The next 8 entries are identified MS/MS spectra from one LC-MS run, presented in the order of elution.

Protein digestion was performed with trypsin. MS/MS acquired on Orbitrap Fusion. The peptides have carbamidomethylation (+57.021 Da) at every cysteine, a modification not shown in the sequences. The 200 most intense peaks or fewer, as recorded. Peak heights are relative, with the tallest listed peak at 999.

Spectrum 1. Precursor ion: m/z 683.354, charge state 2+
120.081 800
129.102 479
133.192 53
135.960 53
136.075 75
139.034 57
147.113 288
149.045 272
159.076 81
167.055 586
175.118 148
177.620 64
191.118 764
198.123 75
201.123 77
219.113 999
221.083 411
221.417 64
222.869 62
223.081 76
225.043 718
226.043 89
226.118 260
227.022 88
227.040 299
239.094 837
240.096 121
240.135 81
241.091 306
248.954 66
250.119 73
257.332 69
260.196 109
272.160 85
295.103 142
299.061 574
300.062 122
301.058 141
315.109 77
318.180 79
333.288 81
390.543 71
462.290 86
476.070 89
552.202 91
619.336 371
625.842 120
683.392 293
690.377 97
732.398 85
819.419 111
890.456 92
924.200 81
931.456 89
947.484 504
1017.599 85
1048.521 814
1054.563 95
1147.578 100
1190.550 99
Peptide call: FAVTGAENNTTIK
Certainty: very high
Chemical formula: C59H96N16O21
Backbone bonds with an ion: 9 of 12
Fragment ions: y1 (147.11); y2 (260.20); y4 (462.29); y6 (690.38); y7 (819.42); y8 (890.46); y9 (947.48); y10 (1048.52); b2 (219.11); b3 (318.18); y1-H2O (129.10); a2 (191.12); int. AVT (272.16); immonium F (120.08)

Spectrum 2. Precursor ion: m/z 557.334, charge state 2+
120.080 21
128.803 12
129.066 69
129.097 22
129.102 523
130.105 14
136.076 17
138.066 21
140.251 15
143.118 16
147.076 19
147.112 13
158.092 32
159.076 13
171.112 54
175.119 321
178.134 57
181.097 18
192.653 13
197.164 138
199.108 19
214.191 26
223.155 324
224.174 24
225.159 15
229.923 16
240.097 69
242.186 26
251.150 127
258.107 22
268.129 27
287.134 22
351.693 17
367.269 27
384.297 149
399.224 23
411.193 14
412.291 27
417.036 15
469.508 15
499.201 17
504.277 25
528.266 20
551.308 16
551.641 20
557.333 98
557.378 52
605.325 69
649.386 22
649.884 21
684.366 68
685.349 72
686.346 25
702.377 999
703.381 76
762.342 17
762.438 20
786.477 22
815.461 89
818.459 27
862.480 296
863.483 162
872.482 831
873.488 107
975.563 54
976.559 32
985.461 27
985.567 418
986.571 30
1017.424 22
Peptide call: KLGLPTSLER
Certainty: very high
Chemical formula: C49H88N14O15
Backbone bonds with an ion: 7 of 9
Fragment ions: y1 (175.12); y4 (504.28); y5 (605.33); y6 (702.38); y6++ (351.69); y7 (815.46); y8 (872.48); y9 (985.57); b2 (242.19); b4 (412.29); y1-NH3 (158.09); y2-NH3 (287.13); y6-H2O (684.37); y6-NH3 (685.35); b2-H2O (224.17); b2-NH3 (225.16); a2 (214.19); a4 (384.30); prec++ (557.33); int. LG-CO (143.12); int. LG (171.11); int. PT-H2O (181.10); int. PT (199.11); int. LPTS (399.22); int. PTSLE (528.27); y6 isotope (703.38); y8 isotope (873.49); y9 isotope (986.57)

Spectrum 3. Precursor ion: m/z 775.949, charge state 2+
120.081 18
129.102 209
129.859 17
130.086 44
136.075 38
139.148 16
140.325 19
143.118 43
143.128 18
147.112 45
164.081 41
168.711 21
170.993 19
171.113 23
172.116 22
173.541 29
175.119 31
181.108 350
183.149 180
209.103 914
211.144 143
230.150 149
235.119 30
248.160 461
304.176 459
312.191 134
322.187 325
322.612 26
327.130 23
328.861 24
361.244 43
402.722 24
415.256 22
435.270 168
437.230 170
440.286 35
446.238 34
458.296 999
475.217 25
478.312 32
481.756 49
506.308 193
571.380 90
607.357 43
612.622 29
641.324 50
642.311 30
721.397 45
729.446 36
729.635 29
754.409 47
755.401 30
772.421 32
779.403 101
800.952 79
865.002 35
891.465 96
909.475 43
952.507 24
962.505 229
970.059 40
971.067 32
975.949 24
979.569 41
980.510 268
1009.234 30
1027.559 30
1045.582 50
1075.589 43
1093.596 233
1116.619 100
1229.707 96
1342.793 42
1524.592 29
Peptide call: HAILATNTSAIPITK
Certainty: very high
Chemical formula: C69H119N19O21
Backbone bonds with an ion: 13 of 14
Fragment ions: y1 (147.11); y2 (248.16); y3 (361.24); y4 (458.30); y5 (571.38); y7 (729.45); y10 (1045.58); y11 (1116.62); y12 (1229.71); y13 (1342.79); b2 (209.10); b3 (322.19); b4 (435.27); b5 (506.31); b6 (607.36); b7 (721.40); b9 (909.48); b10 (980.51); b11 (1093.60); y1-H2O (129.10); y1-NH3 (130.09); y2-H2O (230.15); y4-H2O (440.29); b3-H2O (304.18); b8-H2O++ (402.72); b9-H2O (891.47); b9-H2O++ (446.24); b10-H2O (962.51); b10-H2O++ (481.76); b11-H2O (1075.59); a2 (181.11); a5 (478.31); int. IP-CO (183.15); int. IP (211.14); int. PIT (312.19)

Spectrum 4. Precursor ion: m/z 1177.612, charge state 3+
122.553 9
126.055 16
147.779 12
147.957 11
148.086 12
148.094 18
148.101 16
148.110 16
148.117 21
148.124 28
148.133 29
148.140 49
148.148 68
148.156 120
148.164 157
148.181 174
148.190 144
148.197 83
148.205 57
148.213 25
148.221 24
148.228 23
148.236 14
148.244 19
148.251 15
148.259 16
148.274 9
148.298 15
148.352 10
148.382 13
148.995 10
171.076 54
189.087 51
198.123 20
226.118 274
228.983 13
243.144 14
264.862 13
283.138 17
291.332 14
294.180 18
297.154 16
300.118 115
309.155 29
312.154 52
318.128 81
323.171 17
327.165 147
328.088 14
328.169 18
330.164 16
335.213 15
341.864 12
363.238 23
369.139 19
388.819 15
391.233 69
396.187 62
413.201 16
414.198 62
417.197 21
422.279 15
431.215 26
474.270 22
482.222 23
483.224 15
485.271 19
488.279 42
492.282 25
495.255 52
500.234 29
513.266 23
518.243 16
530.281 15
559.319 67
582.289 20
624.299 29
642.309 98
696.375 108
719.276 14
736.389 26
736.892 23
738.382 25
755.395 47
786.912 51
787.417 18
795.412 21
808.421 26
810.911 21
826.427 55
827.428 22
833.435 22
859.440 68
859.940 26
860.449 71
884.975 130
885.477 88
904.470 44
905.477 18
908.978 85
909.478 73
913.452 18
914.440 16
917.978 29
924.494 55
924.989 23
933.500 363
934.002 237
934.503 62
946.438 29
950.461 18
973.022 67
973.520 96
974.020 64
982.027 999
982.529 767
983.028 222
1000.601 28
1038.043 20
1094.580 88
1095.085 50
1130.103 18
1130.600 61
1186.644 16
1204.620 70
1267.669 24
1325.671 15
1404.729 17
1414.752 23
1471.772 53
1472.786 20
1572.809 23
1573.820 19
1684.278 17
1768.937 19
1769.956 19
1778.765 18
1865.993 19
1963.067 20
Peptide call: TSELSPQTSVELAPQPPPVTGPIGSGVAHHANQVK
Certainty: very high
Chemical formula: C154H248N44O51
Backbone bonds with an ion: 19 of 34
Fragment ions: y4 (488.28); y5 (559.32); y6 (696.38); y7 (833.44); y8 (904.47); y12 (1204.62); y14 (1414.75); y15 (1471.77); y15++ (736.39); y16 (1572.81); y16++ (786.91); y18 (1768.94); y18++ (884.98); y19 (1865.99); y19++ (933.50); y20++ (982.03); y22++ (1094.58); y23++ (1130.10); y24++ (1186.64); b2 (189.09); b3 (318.13); b4 (431.22); b5 (518.24); y19-H2O++ (924.49); y20-H2O++ (973.02); y20-NH3++ (973.52); b2-H2O (171.08); b3-H2O (300.12); b4-H2O (413.20); b5-H2O (500.23); int. PQ-CO (198.12); int. PQ (226.12); int. PPV (294.18); int. APQ (297.15); int. PQT-H2O (309.16); int. SEL-H2O (312.15); int. PQP (323.17); int. PQT (327.17); int. SEL (330.16); int. PPPV (391.23); int. SPQT (414.20); int. SELS (417.20); int. PPPVT (492.28); int. PQTSV (513.27); int. PQTSVE (642.31); int. PQT isotope (328.17); y15++ isotope (736.89); y16++ isotope (787.42); y18++ isotope (885.48); y8 isotope (905.48); y19-H2O++ isotope (924.99); y19++ isotope (934.00); y19++ 2nd isotope (934.50); y20-NH3++ isotope (974.02); y20++ isotope (982.53); y20++ 2nd isotope (983.03); y22++ isotope (1095.09); y15 isotope (1472.79); y16 isotope (1573.82)

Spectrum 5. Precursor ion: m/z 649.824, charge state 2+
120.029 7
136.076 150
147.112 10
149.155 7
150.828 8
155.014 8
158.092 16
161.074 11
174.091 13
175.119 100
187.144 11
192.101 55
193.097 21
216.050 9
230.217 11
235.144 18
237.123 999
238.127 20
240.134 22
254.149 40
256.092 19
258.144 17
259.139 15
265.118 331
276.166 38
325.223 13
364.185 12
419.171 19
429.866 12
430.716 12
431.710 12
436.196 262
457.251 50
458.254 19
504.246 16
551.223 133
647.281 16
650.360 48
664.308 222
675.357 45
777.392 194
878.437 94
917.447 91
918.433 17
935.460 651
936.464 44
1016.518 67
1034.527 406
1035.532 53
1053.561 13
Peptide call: TYVGTLLDCTR
Certainty: very high
Chemical formula: C55H91N15O19S
Backbone bonds with an ion: 9 of 10
Source protein: Zinc finger protein 609 (ZNF609, O15014)
Fragment ions: y1 (175.12); y2 (276.17); y3 (436.20); y4 (551.22); y5 (664.31); y6 (777.39); y7 (878.44); y8 (935.46); y9 (1034.53); b2 (265.12); b3 (364.19); y1-NH3 (158.09); y2-NH3 (259.14); y3-NH3 (419.17); y5-NH3 (647.28); y7-H2O++ (430.72); y8-H2O (917.45); y8-NH3 (918.43); y9-H2O (1016.52); b5-H2O (504.25); a2 (237.12); int. VGT-H2O (240.13); int. VGT (258.14); immonium Y (136.08); a2 isotope (238.13); y8 isotope (936.46); y9 isotope (1035.53)

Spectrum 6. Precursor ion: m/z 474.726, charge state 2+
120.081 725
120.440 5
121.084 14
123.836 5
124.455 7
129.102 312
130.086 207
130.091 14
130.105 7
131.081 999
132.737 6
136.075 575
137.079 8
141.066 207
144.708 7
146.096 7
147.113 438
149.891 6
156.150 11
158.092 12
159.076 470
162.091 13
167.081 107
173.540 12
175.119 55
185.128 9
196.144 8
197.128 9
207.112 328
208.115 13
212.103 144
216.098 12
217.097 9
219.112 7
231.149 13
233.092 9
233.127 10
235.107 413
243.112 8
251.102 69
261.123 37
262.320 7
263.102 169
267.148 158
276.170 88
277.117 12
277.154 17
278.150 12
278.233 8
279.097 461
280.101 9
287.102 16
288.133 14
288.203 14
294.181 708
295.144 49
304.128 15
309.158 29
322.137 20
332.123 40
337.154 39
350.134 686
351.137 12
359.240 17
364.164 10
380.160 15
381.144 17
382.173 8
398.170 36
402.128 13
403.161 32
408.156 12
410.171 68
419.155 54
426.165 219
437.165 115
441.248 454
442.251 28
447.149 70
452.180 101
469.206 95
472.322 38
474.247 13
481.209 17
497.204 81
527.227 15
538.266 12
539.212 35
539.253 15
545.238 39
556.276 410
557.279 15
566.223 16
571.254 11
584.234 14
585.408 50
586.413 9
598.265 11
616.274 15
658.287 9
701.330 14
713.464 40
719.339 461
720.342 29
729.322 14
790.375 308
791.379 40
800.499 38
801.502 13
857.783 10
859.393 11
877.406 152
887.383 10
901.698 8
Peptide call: ASAYDFFK
Certainty: very high
Chemical formula: C46H61N9O13
Backbone bonds with an ion: 7 of 7
Fragment ions: y1 (147.11); y2 (294.18); y3 (441.25); y4 (556.28); y5 (719.34); y6 (790.38); y7 (877.41); b2 (159.08); y1-H2O (129.10); y1-NH3 (130.09); y2-H2O (276.17); y2-NH3 (277.15); y4-H2O (538.27); y4-NH3 (539.25); y5-H2O (701.33); y7-H2O (859.39); b2-H2O (141.07); b3-H2O (212.10); a2 (131.08); int. AY-CO (207.11); int. AY (235.11); int. YD-CO (251.10); int. DF (263.10); int. FF-CO (267.15); int. YD (279.10); int. FF (295.14); int. SAY-H2O (304.13); int. SAY (322.14); int. AYD (350.13); int. DFF (410.17); int. YDF (426.17); int. SAYD (437.17); int. AYDF (497.20); immonium F (120.08); immonium Y (136.08); immonium F isotope (121.08); y1-H2O isotope (130.11); immonium Y isotope (137.08); int. AY-CO isotope (208.12); int. YD isotope (280.10); int. AYD isotope (351.14); y3 isotope (442.25); y4 isotope (557.28); y5 isotope (720.34); y6 isotope (791.38)

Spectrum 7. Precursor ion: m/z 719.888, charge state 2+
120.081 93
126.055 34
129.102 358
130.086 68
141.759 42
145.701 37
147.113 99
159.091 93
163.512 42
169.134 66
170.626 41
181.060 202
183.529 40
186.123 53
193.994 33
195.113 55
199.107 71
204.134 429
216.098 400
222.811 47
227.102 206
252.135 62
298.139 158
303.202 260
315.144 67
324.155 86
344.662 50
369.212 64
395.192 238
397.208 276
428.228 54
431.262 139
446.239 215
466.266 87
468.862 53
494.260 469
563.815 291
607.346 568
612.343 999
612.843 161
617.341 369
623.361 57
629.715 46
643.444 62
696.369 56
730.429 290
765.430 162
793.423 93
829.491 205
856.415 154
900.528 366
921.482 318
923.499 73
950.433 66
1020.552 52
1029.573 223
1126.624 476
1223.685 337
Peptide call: SQPPEAVIWQVGK
Certainty: very high
Chemical formula: C66H103N17O19
Backbone bonds with an ion: 11 of 12
Fragment ions: y1 (147.11); y2 (204.13); y3 (303.20); y4 (431.26); y5 (617.34); y6 (730.43); y7 (829.49); y8 (900.53); y9 (1029.57); y10 (1126.62); y10++ (563.82); y11 (1223.69); y11++ (612.34); b2 (216.10); y1-H2O (129.10); y1-NH3 (130.09); y2-H2O (186.12); int. PP (195.11); int. PE-CO (199.11); int. PE (227.10); int. PEA (298.14); int. WQ (315.14); int. PPE (324.16); int. PPEA (395.19); int. PEAV (397.21); int. IWQ (428.23); int. PPEAV (494.26); int. PPEAVI (607.35); int. PEAVIW (696.37); immonium W (159.09); y11++ isotope (612.84)

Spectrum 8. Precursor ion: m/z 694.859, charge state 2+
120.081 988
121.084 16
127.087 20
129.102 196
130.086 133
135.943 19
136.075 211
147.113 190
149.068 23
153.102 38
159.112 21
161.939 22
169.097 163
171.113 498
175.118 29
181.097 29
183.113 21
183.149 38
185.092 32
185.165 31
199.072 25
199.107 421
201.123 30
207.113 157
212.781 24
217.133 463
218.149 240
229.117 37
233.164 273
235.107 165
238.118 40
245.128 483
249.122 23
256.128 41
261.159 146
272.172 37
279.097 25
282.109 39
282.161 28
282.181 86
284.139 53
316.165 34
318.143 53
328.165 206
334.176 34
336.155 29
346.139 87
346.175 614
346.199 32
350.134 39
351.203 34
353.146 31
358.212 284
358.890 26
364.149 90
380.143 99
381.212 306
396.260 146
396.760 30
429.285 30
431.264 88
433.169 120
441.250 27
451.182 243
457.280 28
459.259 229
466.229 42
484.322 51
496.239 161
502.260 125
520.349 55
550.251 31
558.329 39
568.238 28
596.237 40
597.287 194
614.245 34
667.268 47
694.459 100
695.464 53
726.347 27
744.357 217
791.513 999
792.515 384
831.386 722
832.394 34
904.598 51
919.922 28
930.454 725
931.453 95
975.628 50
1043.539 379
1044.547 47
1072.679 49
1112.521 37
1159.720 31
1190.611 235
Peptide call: TPFLVSFTDYAK
Certainty: very high
Chemical formula: C67H97N13O19
Backbone bonds with an ion: 10 of 11
Fragment ions: y1 (147.11); y2 (218.15); y3 (381.21); y4 (496.24); y5 (597.29); y6 (744.36); y7 (831.39); y8 (930.45); y9 (1043.54); y10 (1190.61); b2 (199.11); b3 (346.18); b4 (459.26); b5 (558.33); y1-H2O (129.10); y1-NH3 (130.09); y2-NH3 (201.12); y6-H2O (726.35); b2-H2O (181.10); b3-H2O (328.17); b4-H2O (441.25); a2 (171.11); a4 (431.26); int. SF-CO (207.11); int. PF-CO (217.13); int. FL-CO (233.16); int. SF (235.11); int. PF (245.13); int. FT (249.12); int. FL (261.16); int. DY (279.10); int. VSF-H2O (316.17); int. SFT-H2O (318.14); int. VSF (334.18); int. SFT (336.16); int. FTD-H2O (346.14); int. DYA (350.13); int. PFL (358.21); int. FTD (364.15); int. TDY (380.14); int. SFTD (451.18); int. PFLV (457.28); immonium F (120.08); immonium Y (136.08); immonium F isotope (121.08); y7 isotope (832.39); y8 isotope (931.45); y9 isotope (1044.55)